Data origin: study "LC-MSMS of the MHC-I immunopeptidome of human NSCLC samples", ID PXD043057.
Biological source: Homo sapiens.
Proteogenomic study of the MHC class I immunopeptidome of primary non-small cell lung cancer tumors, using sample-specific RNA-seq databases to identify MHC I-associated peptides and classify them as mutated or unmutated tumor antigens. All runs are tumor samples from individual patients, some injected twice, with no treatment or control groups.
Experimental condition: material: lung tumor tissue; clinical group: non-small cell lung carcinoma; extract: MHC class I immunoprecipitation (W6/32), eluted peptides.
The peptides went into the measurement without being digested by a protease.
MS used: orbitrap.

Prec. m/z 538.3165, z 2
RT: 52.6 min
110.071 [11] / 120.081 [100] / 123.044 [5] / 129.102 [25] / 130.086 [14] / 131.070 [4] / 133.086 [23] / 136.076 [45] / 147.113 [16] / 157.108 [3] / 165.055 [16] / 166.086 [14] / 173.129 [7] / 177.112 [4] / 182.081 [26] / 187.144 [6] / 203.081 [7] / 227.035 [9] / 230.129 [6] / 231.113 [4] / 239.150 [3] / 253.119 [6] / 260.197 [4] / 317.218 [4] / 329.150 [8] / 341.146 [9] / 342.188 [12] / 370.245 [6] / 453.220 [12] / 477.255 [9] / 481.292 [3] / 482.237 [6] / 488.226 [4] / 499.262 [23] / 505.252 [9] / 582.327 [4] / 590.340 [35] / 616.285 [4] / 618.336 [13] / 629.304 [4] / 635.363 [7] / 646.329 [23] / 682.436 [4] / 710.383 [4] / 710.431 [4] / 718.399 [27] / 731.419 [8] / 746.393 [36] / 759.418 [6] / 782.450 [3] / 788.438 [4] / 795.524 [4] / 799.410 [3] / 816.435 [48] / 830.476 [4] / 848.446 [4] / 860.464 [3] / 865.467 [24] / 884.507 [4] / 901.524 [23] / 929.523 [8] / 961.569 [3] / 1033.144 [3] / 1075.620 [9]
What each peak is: y1 147.113; y2 260.197; y3 317.218; b4 499.262; b5 646.329; b6 759.418; b7 816.435; b8 929.523; y1-H2O 129.102; y1-NH3 130.086; b2-NH3 239.150; b4-NH3 482.237; b5-NH3 629.304; b7-NH3 799.410; a6 731.419; a7 788.438; a8 901.524; parent 1075.620; F immonium 120.081
Ranking:
#1 RVQDFLGLK (low, 50%)
#2 RVQDFLGIK (low, 50%)
Neutral mass: 1074.618 Da
Looks chimeric with: GQRYIQFY (2+), giving y1 182.081; y2 329.150; b3 342.188; b4 505.252; b5 618.336; b6 746.393